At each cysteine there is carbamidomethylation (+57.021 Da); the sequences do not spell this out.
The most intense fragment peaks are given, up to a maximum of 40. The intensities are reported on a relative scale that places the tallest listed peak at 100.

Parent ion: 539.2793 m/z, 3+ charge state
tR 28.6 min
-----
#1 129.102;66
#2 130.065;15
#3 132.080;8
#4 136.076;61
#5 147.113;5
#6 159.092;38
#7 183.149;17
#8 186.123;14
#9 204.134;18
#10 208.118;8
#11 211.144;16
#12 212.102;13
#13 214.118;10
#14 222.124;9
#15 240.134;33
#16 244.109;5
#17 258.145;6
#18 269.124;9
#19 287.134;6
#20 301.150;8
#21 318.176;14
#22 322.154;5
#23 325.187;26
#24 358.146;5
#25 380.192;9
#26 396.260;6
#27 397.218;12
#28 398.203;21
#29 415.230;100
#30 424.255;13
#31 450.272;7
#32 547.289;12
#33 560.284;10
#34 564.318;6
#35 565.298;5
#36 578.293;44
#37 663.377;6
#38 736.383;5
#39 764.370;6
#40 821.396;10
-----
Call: EKPLNVNGWYPNGK
Confidence in the match: confident, 99%
Mods: none
Calculated mass: 1614.8154 Da
Matched intensity: 87%
Backbone bonds with an ion: 8 of 13
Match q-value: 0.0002
Taxon: Salmo salar
Matched peaks: 415.23 -> y4; 129.10 -> y1-H2O; 136.08 -> Y immonium; 578.29 -> y5; 159.09 -> W immonium; 240.13 -> b2-H2O; 325.19 -> internal PLN; 398.20 -> y4-NH3; 204.13 -> y2; 183.15 -> internal PL-CO; 211.14 -> internal PL; 318.18 -> y3; 186.12 -> y2-H2O; 212.10 -> internal PN; 424.26 -> internal PLNV; 397.22 -> y4-H2O; 821.40 -> y7; 214.12 -> internal NV; 269.12 -> internal PNG; 208.12 -> y4++; 301.15 -> y3-NH3; 450.27 -> b4-H2O; 764.37 -> y6; 564.32 -> b5-H2O; 258.15 -> b2; 663.38 -> b6-H2O; 565.30 -> b5-NH3; 244.11 -> internal GW; 147.11 -> y1

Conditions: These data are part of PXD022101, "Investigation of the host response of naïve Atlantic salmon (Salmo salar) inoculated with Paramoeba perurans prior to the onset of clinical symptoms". The sample derives from Salmo salar. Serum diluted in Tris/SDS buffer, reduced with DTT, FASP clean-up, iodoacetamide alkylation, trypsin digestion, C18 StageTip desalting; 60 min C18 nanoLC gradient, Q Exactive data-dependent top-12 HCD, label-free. Conditions of this sample: material: blood serum. Digestion of the proteins employed trypsin. Run on Q Exactive, fragmented with HCD.